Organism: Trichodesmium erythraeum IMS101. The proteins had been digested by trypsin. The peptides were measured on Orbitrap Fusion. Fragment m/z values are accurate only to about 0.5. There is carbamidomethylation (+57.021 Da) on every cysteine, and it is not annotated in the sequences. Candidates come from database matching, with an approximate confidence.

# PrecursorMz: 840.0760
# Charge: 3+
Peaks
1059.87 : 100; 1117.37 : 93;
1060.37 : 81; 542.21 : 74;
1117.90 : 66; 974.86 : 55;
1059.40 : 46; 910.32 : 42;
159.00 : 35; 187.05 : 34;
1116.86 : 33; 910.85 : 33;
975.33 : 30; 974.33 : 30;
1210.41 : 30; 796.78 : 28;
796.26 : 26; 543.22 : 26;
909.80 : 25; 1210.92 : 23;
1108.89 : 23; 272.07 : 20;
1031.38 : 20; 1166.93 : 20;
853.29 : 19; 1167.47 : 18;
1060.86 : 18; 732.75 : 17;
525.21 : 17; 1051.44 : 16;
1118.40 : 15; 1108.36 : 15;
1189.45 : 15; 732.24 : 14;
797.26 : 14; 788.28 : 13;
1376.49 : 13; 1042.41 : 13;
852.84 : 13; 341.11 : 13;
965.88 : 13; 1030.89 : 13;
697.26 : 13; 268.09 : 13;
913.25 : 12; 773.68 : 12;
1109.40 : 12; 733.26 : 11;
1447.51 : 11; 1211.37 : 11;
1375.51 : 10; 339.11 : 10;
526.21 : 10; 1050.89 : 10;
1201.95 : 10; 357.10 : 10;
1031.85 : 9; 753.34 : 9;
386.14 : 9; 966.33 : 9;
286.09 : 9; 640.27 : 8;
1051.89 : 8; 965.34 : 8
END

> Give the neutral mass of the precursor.
Evaluating 3 × (m/z − 1.00728) gives 2517.206 Da.

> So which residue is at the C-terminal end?
Arginine, symbol R.

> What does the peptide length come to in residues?
It has 21 residues.

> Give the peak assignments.
1059.87 (y17++) | 1117.37 (y18++) | 542.21 (y4) | 974.86 (y15++) | 1059.40 (y8) | 159.00 (imm. W) | 187.05 (b2) | 1210.41 (y20++) | 796.78 (y12++) | 543.22 (y4 isotope) | 909.80 (y14++) | 272.07 (y2) | 1031.38 (y16++) | 1166.93 (y19++) | 853.29 (y13++) | 732.75 (y11++) | 525.21 (y4-NH3) | 1189.45 (y9-NH3) | 1042.41 (y8-NH3) | 697.26 (y10++) | 268.09 (b3-H2O) | 1375.51 (y10-NH3) | 753.34 (y6-NH3) | 286.09 (b3) | 640.27 (y5-NH3) | 965.34 (y15-H2O++)

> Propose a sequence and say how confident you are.
VSVDGLENLQAWFECIDNRPR
Estimated confidence: confident

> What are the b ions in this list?
b2 and b3.